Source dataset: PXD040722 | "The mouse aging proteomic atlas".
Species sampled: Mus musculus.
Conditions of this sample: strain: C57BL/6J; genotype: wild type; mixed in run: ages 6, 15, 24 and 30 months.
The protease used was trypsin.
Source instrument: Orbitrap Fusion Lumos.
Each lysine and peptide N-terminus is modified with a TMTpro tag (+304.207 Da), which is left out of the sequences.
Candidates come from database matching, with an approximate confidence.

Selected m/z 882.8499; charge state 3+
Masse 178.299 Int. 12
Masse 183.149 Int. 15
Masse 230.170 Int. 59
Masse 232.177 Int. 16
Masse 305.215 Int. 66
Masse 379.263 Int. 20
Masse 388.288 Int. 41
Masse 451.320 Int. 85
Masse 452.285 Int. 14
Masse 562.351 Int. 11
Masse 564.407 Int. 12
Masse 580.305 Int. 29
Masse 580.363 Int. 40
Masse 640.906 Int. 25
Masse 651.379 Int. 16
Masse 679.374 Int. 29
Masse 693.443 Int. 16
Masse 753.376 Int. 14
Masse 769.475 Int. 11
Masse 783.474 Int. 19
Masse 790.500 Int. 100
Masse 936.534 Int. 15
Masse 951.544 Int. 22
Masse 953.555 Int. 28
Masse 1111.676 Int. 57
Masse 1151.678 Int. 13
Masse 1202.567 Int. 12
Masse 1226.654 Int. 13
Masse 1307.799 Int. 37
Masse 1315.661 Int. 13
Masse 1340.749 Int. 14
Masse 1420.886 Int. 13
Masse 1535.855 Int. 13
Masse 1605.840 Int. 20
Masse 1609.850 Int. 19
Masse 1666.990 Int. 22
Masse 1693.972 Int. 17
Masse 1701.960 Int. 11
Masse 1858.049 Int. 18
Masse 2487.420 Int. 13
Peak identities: [(305.22, "intact tag"), (451.32, "y1"), (562.35, "y2-H2O"), (580.31, "b2"), (580.36, "y2"), (651.38, "a3"), (679.37, "b3"), (693.44, "y3"), (790.50, "y4"), (936.53, "y5-NH3"), (953.56, "y5"), (1111.68, "b4"), (1226.65, "y8"), (1307.80, "b6"), (1420.89, "b7"), (1535.86, "y11"), (1693.97, "b10")]
Assignment: GW[+31.9898]VKPVIGSEYPLEK
Match probability: 0.90
Not ruled out: none close
PTMs: dioxidation on W2 | Elemental formula: C105[13C]21H199N21[15N]6O33 | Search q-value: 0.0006 | Precursor neutral mass: 2645.528 Da | Stretches of unproven order: G1-W2, P5-V6, G8-E10